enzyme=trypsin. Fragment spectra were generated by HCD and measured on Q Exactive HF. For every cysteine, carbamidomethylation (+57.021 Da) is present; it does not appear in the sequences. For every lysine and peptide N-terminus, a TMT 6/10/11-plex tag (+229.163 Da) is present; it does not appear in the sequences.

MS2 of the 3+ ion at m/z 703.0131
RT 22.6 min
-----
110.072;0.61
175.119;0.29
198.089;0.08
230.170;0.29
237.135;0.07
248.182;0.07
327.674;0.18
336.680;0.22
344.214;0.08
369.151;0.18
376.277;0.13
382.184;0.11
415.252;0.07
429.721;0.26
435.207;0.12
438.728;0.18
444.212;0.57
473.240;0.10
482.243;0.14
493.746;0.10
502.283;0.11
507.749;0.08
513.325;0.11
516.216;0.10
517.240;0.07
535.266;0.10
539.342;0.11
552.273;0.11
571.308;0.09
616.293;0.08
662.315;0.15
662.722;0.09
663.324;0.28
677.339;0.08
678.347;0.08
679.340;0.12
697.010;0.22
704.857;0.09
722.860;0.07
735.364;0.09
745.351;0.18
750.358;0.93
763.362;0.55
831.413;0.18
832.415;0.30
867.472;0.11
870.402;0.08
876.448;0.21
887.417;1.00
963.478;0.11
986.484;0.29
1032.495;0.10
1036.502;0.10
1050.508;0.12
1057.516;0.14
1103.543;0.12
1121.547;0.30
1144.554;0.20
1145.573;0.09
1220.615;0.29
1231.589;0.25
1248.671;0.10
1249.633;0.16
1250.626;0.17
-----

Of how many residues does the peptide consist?
17 residues.

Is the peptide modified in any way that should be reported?
No, none to report.

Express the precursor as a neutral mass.
2106.017 Da, obtained as 3 × (m/z − 1.00728).

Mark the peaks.
110.07 → Imm-H
175.12 → y1
230.17 → whole tag
237.14 → VH internal
344.21 → b1
415.25 → b2
435.21 → y7-H2O++
444.21 → y7++
493.75 → y8++
502.28 → b3
535.27 → y4
616.29 → y11++
662.32 → b4
663.32 → y5
679.34 → b11++
697.01 → prec-H2O+++
722.86 → b12++
735.36 → a5
745.35 → b5-H2O
750.36 → y6
763.36 → b5
876.45 → b6
887.42 → y7
963.48 → b7
986.48 → y8
1032.50 → b8-H2O
1050.51 → b8
1057.52 → y9
1103.54 → b9-H2O
1121.55 → b9
1144.55 → y10
1220.62 → b10
1231.59 → y11

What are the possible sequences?
1. NASCTLSSAVHSQCVTR: very high

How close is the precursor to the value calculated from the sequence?
Taking 703.0122 as the calculated m/z, the error equals +1.2 ppm.

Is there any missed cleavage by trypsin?
None.

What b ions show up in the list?
b1, b2, b3, b4, b5, b6, b7, b8, b9, b10, b11 and b12.